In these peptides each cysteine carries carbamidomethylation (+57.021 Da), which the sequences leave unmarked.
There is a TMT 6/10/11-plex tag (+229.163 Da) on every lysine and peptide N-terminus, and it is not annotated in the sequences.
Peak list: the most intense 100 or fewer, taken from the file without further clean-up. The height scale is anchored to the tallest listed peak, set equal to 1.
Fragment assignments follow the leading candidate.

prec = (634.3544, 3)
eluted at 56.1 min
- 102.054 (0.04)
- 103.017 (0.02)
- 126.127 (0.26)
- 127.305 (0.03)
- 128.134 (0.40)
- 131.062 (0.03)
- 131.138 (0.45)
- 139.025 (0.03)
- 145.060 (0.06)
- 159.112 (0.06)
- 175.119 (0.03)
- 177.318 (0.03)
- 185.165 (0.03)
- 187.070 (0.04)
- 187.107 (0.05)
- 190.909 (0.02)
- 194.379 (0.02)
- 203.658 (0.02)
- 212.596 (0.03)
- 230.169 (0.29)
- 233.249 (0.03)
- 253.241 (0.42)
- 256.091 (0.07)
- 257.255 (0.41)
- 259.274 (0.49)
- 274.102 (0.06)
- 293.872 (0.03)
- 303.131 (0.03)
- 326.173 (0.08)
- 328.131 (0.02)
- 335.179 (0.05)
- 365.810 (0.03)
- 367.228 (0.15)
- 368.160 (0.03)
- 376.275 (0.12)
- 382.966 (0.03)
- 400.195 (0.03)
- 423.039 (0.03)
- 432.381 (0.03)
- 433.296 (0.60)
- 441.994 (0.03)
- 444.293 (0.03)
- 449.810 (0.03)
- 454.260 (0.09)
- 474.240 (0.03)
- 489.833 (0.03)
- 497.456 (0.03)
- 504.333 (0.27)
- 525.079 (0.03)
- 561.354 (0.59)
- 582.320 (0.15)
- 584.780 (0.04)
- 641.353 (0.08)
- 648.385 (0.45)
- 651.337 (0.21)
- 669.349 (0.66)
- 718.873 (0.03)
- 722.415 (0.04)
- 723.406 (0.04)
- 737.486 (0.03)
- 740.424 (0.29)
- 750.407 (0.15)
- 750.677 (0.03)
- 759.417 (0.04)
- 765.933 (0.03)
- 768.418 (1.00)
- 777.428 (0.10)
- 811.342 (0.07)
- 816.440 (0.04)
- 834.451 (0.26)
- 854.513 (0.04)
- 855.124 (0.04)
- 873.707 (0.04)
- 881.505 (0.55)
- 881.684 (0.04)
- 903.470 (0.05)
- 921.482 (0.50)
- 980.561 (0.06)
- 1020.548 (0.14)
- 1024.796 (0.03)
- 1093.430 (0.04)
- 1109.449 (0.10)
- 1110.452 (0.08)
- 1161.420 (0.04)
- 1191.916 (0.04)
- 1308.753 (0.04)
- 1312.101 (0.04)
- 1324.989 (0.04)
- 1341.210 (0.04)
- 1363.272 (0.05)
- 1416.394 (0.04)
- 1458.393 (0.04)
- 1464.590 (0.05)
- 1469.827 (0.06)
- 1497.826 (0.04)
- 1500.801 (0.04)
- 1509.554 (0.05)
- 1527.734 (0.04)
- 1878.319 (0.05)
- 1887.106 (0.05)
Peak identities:
* 376.275 = y1
* 433.296 = y2
* 504.333 = y3
* 561.354 = y4
* 648.385 = y5
* 777.428 = y6
* 834.451 = y7
* 921.482 = y8
* 1020.548 = y9
* 367.228 = b1
* 454.260 = b2
* 582.320 = b3
* 669.349 = b4
* 335.179 = b4++
* 768.418 = b5
* 881.505 = b6
* 980.561 = b7
* 759.417 = y6-H2O
* 816.440 = y7-H2O
* 903.470 = y8-H2O
* 651.337 = b4-H2O
* 326.173 = b4-H2O++
* 750.407 = b5-H2O
* 641.353 = a4
* 740.424 = a5
* 145.060 = internal SG
* 159.112 = internal SV-CO
* 187.070 = internal GE
* 187.107 = internal SV
* 256.091 = internal SGE-H2O
* 274.102 = internal SGE
* 303.131 = internal SQS
* 102.054 = E immonium
* 230.169 = tag ion
* 126.127 = reporter
* 128.134 = reporter
* 131.138 = reporter
Possible peptides:
1. HSQSVIVSGESGAGK (confidence 0.99)
Modifications: only the fixed ones
Elemental formula: C75[13C]8H139N21[15N]2O27
Matched intensity: 71%
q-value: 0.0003
Source protein: Myosin VI (MGAL_10B023042, A0A8B6H0Z6)
Organism: Mytilus galloprovincialis
Measured neutral mass: 1900.041 Da

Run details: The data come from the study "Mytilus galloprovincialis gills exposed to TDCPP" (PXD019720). The sample comes from Mytilus galloprovincialis. Sample conditions: run type: fraction series; material: gills; mixed conditions: control, solvent control (acetone) and TDCPP 10 µg/L at 7 and 28 days; extract: high pH reversed-phase peptide fraction; fraction: fraction 6. Digest: trypsin. Measured on LTQ Orbitrap Elite.